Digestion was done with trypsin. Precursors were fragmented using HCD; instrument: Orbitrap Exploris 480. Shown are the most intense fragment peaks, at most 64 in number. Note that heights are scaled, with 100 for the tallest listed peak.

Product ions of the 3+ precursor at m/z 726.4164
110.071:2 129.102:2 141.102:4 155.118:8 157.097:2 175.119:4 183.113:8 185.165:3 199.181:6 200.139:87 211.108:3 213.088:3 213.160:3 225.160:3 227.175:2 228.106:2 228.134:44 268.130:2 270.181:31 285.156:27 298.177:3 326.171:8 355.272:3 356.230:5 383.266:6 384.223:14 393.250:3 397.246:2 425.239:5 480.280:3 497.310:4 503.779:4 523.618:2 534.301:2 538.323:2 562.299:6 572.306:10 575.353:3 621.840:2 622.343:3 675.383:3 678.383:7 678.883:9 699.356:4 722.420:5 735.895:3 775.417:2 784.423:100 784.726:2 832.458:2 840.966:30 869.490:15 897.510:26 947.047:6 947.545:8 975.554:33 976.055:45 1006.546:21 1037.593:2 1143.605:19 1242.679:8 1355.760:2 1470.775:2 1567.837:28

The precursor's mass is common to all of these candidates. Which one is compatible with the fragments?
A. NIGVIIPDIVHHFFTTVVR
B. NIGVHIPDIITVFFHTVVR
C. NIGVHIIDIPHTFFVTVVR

Option: A; peptide: NIGVIIPDIVHHFFTTVVR. Matched b and y ions: 24 for A, 7 for B and 7 for C.

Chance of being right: 0.99
Fragment ions: 175.119 y1, 575.353 y5, 722.420 y6, 869.490 y7, 1006.546 y8, 503.779 y8++, 1143.605 y9, 572.306 y9++, 1242.679 y10, 621.840 y10++, 1355.760 y11, 678.383 y11++, 1470.775 y12, 735.895 y12++, 1567.837 y13, 784.423 y13++, 840.966 y14++, 897.510 y15++, 947.047 y16++, 975.554 y17++, 228.134 b2, 285.156 b3, 384.223 b4, 497.310 b5, 356.230 y3-NH3, 775.417 y13-H2O++, 832.458 y14-NH3++, 211.108 b2-NH3, 268.130 b3-NH3, 480.280 b5-NH3, 200.139 a2, 129.102 int GV-CO, 157.097 int GV, 185.165 int VI-CO, 199.181 int II-CO, 213.088 int PD, 213.160 int VI, 227.175 int II, 270.181 int IGV, 326.171 int IPD, 383.266 int IGVI, 425.239 int PDIV, 562.299 int PDIVH, 699.356 int PDIVHH, 110.071 immonium H, 622.343 y10++ M+1, 678.883 y11++ M+1, 947.545 y16++ M+1, 976.055 y17++ M+1